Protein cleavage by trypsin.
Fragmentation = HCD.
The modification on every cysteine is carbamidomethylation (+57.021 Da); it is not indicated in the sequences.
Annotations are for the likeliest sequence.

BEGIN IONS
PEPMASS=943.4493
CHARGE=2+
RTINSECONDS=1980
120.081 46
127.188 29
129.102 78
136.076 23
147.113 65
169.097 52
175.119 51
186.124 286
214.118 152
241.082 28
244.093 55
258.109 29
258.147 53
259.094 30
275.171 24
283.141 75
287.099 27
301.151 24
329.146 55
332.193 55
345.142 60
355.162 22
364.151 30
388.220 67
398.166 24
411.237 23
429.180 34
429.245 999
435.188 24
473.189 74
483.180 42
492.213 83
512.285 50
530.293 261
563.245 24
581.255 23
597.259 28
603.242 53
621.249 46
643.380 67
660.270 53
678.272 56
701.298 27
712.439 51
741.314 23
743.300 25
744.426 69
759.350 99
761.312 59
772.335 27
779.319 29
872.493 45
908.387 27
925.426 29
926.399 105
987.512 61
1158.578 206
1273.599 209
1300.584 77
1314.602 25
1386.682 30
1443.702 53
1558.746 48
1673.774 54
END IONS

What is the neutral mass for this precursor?
The value is 1884.884 Da, the product of (m/z − 1.00728) and 2.

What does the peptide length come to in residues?
Length: 18 residues.

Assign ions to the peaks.
  129.102 y(1)-H2O
  147.113 y(1)
  186.124 a(2)
  214.118 b(2)
  244.093 internal-DQ
  258.147 y(2)-NH3
  275.171 y(2)
  283.141 internal-PGQ
  287.099 internal-DNG
  301.151 a(3)
  329.146 b(3)
  332.193 y(3)
  345.142 internal-DQT
  411.237 y(4)-H2O
  429.245 y(4)
  483.180 b(5)-NH3
  512.285 y(5)-H2O
  530.293 y(5)
  643.380 y(6)
  744.426 y(7)
  872.493 y(8)
  987.512 y(9)
  1158.578 y(11)
  1273.599 y(12)
  1386.682 y(13)
  1443.702 y(14)

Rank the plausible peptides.
NVDNGLDGNDQTLTPGQK
P(correct): 99%

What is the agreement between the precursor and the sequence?
We calculate m/z 943.4480, so the error is +1.4 ppm.

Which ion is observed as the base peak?
The signal at m/z 429.245 is annotated y(4): the last 4 residues (PGQK), charge 1+.

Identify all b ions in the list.
b2 and b3.